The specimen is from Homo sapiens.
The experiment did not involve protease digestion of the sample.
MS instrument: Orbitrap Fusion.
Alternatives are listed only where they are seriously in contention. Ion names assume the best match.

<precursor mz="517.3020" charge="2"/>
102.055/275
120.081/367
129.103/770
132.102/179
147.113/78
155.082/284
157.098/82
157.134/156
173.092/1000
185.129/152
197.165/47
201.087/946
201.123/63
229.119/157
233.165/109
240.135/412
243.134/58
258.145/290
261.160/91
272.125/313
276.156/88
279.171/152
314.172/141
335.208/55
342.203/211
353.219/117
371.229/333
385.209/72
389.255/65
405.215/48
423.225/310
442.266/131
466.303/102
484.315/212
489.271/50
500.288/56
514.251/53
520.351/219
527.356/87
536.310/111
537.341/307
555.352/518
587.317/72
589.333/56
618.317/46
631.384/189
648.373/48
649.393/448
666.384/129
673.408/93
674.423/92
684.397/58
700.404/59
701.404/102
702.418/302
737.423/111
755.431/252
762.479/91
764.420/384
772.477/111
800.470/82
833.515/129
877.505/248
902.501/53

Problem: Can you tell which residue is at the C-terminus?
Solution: L/I = leucine or isoleucine.

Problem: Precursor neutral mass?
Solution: The calculation (m/z − 1.00728) × 2 returns 1032.589 Da.

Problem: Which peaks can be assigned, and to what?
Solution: y1 (132.102) | y2 (279.171) | y4 (520.351) | y5 (649.393) | y6 (762.479) | y7 (833.515) | b2 (201.087) | b3 (272.125) | b4 (385.209) | b5 (514.251) | b7 (755.431) | b8 (902.501) | y2-18 (261.160) | y5-18 (631.384) | b7-18 (737.423) | a2 (173.092) | int. EAL (314.172) | int. LEK-18 (353.219) | int. LEK (371.229) | int. KLF (389.255) | int. ALEK (442.266) | int. LEKL (484.315) | immonium E (102.055) | immonium F (120.081)

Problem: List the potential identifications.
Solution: AEALEKLFL, probability 0.99

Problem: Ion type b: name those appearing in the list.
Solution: b2, b3, b4, b5, b7 and b8.

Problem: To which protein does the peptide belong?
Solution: Bromodomain-containing protein 4 (BRD4, O60885), residues 150 to 158.

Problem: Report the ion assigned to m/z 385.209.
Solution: You are looking at b4 at m/z 385.209, which corresponds to the first 4 residues (AEAL), charge 1+.